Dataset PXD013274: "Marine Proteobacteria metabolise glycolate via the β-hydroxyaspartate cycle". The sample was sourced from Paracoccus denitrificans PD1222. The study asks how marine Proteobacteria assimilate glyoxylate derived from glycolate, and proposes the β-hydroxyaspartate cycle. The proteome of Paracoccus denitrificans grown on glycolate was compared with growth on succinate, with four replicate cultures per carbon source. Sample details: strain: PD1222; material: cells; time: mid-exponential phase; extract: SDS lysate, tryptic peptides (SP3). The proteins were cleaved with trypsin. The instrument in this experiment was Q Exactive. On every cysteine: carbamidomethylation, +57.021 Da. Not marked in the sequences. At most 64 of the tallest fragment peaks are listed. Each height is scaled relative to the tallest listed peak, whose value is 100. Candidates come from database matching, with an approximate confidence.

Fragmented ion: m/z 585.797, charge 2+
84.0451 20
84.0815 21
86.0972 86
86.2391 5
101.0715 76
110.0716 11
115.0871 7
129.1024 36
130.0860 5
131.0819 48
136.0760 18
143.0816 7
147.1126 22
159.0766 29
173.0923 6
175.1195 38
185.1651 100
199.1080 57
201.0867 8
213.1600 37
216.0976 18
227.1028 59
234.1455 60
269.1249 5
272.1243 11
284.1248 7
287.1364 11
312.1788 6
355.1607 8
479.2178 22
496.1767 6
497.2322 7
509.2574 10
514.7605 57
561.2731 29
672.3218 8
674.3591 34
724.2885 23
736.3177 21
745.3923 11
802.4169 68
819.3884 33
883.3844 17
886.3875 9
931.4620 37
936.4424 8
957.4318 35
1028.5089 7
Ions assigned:
* 175.1195 = y_1
* 561.2731 = y_5
* 674.3591 = y_6
* 745.3923 = y_7
* 802.4169 = y_8
* 931.4620 = y_9
* 1028.5089 = y_10
* 514.7605 = y_10 2+
* 143.0816 = b_2
* 497.2322 = b_6
* 479.2178 = b_6-H2O
* 115.0871 = a_2
* 284.1248 = internal PEG
* 355.1607 = internal APEG
* 84.0451 = immonium E-H2O
* 86.0972 = immonium L/I
* 101.0715 = immonium Q
Match: AAPEGALSNGQR
P(correct): 99%
Alternatives: -
PTMs: none
Theoretical neutral mass: 1169.5789 Da
Measured neutral mass: 1169.579 Da